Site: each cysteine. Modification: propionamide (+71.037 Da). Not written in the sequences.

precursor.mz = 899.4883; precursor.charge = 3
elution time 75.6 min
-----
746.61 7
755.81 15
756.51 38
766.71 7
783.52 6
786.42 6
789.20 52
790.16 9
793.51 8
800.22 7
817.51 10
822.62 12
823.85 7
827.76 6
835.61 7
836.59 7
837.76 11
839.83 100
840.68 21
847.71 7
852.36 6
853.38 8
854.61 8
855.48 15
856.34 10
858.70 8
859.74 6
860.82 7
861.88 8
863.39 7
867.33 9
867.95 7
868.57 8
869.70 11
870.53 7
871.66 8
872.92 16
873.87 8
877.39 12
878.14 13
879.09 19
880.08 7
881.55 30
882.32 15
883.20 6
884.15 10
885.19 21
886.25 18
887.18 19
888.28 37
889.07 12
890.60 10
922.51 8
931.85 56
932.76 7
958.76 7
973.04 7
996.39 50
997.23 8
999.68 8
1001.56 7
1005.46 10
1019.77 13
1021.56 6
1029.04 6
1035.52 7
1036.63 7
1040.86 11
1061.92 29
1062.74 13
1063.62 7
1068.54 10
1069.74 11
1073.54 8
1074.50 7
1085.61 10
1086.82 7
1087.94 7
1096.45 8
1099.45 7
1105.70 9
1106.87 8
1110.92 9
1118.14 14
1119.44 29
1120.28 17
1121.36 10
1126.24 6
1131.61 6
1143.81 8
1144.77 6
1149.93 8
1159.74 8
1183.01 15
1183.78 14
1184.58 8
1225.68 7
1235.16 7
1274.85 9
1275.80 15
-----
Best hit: MTVQDMEAITPQALVNIRPVSAAIK
Certainty: strong
Modifications: none | Chemical formula: C117H202N32O36S2 | Error: +1.1 ppm | Intensity explained: 32% | Cleavages seen: 8 of 24 | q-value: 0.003 | Protein match: DNA-directed RNA polymerase subunit beta (rpoB, Q18CF1) | Organism: Clostridioides difficile
Labelled peaks:
756.51,b(14)-H2O^2
789.20,y(15)^2
839.83,y(16)^2
888.28,b(8)-H2O
931.85,y(18)^2
996.39,y(19)^2
1061.92,y(20)^2
1068.54,y(10)
1119.44,y(21)^2
1275.80,b(24)^2

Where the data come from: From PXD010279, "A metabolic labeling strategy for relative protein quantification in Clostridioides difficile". Organism of origin: Clostridioides difficile 630. Sample details: strain: 630Δerm; material: cells; extract: cytosolic protein fraction; medium: brain heart infusion (BHI) complex medium; time: late exponential phase; internal standard: 15N-labelled cells grown on 15N-CDCM. Proteolysis was carried out with trypsin. Instrument and fragmentation method: LTQ Orbitrap Velos, CID. Fragment tolerance: 0.5 m/z.